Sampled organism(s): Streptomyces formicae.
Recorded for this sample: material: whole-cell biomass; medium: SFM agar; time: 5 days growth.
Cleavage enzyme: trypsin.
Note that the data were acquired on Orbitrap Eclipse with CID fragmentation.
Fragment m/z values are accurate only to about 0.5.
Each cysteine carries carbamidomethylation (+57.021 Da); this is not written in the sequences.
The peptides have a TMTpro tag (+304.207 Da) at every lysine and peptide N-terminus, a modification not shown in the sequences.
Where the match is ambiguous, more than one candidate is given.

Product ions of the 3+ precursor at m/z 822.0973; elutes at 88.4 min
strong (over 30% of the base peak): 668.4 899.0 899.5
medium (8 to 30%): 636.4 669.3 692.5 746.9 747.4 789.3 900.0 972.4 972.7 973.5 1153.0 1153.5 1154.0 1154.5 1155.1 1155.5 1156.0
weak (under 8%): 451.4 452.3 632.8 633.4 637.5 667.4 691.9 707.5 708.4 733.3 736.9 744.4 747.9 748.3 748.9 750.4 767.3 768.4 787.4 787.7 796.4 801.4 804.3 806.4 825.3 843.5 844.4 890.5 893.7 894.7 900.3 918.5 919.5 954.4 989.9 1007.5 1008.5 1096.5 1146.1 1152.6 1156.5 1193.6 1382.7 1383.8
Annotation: 452.3: b1, 668.4: b3, 669.3: b3 13C, 744.4: y6, 747.4: b10 2+, 767.3: b4, 843.5: y7, 899.5: y15 2+, 972.7: y8
First choice: FTDVPERDLDEVWAVNVR, confident, 99%
Modified residues: only the fixed ones | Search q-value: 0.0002 | Organism: Streptomyces formicae